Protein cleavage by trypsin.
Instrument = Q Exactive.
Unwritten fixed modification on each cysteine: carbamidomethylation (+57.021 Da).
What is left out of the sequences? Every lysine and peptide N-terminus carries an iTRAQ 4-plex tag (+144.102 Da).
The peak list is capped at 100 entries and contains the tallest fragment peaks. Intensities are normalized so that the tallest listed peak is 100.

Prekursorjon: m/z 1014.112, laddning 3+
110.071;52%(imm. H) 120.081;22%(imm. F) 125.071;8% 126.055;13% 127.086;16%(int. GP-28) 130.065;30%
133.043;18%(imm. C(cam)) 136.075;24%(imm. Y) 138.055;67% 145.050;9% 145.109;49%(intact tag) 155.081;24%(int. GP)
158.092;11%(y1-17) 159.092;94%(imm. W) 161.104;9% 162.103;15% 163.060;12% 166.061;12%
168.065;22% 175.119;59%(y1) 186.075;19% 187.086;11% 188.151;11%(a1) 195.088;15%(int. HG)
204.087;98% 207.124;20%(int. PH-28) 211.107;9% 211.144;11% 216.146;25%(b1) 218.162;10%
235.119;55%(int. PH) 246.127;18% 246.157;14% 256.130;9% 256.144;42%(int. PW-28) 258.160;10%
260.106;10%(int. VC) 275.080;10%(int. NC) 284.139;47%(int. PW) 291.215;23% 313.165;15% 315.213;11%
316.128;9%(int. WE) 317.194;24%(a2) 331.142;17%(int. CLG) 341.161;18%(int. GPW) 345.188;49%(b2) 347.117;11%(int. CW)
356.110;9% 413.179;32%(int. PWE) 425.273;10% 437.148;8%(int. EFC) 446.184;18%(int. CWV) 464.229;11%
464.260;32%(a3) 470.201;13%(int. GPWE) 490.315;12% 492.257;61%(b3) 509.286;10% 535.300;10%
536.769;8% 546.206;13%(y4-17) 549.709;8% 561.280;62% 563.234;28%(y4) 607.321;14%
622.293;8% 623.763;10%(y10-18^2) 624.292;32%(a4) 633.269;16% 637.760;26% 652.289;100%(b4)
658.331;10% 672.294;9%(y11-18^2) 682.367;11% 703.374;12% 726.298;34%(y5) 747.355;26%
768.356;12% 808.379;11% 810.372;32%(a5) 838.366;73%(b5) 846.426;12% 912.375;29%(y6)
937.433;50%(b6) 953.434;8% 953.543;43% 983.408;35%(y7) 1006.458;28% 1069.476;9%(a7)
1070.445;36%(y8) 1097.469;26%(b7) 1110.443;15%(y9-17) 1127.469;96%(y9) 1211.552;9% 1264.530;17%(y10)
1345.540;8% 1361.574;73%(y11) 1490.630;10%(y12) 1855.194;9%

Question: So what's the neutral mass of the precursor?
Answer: The value is 3039.314 Da, the product of (m/z − 1.00728) and 3.

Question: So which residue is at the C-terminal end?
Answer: It is arginine (R).

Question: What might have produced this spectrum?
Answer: AEFCWVCLGPWEPHGSAWYNCNR
Confidence: high